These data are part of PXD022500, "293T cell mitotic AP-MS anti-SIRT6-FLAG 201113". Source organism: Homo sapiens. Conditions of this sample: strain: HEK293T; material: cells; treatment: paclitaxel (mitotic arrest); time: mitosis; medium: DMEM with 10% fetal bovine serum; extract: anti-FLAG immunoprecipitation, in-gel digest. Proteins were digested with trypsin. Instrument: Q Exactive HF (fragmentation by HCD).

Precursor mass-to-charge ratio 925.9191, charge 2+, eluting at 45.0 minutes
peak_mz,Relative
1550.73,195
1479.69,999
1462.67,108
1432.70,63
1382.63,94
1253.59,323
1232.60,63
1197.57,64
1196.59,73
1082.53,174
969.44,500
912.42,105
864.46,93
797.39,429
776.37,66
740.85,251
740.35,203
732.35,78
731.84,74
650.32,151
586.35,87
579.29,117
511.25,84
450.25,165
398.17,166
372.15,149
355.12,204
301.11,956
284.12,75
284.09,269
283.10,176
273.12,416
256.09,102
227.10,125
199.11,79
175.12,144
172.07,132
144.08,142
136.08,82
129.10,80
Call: [Carbamidomethyl]-NEAPEGNLGDFAEFQR (0.80) or NE[Carbamidomethyl]APEGNLGDFAEFQR (0.05) or another sequence or form (0.15)
Positional isomers that this scan does not fully resolve.
Protein match: General transcription factor 3C polypeptide 4 (GTF3C4, Q9UKN8); Organism: Homo sapiens; Measured neutral mass: 1849.824 Da
Fragment ions for the first candidate:
- y13, 1479.69
- b2, 301.11
- y8, 969.44
- y6, 797.39
- a2, 273.12
- y11, 1253.59
- b2-NH3, 284.09
- y13++ 13C, 740.85
- b3-NH3, 355.12
- y13++, 740.35
- y14, 1550.73
- b2-H2O, 283.10
- y9, 1082.53
- internal-PEGN, 398.17
- y3, 450.25
- y5, 650.32
- b3, 372.15
- y1, 175.12
- a1, 144.08
- b1, 172.07
- internal-PE, 227.10
- y4, 579.29
- y13-NH3, 1462.67
- y7, 912.42
- y12, 1382.63
- internal-PEGNL, 511.25
- internal-PE-CO, 199.11
- y13-NH3++ 13C, 732.35
- internal-PEG, 284.12
- y13-NH3++, 731.84